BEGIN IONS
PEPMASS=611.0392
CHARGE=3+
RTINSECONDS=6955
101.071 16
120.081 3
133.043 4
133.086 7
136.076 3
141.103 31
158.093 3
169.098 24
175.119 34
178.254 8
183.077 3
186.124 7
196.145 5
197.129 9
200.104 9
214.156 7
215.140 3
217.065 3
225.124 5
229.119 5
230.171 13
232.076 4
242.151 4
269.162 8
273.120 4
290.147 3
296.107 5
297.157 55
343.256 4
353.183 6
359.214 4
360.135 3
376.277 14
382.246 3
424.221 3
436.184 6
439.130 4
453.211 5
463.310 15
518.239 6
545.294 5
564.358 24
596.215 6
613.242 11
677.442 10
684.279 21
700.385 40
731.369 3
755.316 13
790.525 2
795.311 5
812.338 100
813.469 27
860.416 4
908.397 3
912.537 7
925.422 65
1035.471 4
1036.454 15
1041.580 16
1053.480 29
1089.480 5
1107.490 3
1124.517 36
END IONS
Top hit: (+229.16)-LANGDIVEILTSK(+229.16) - 0.99
Theoretical neutral mass: 1830.0868 Da
Matched intensity: 21%
Backbone bonds with an ion: 9 of 12
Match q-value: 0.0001
From protein: GTP diphosphokinase (Dhaf_3609, B8FQT9)
Residues: 436-448
Organism: Desulfitobacterium hafniense
What each peak is: 376.28 -> y1, 463.31 -> y2, 564.36 -> y3, 677.44 -> y4, 790.53 -> y5, 343.26 -> b1, 700.39 -> b5, 813.47 -> b6, 912.54 -> b7, 1041.58 -> b8, 230.17 -> whole tag

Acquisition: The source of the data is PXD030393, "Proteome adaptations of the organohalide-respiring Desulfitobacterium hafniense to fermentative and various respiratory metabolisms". Derived from Desulfitobacterium hafniense DCB-2. Sample details: strain: DCB-2; material: cells; extract: OFF-Gel peptide fraction; fraction: 01. Protease: trypsin. Which instrument and fragmentation? Orbitrap Fusion Lumos and HCD.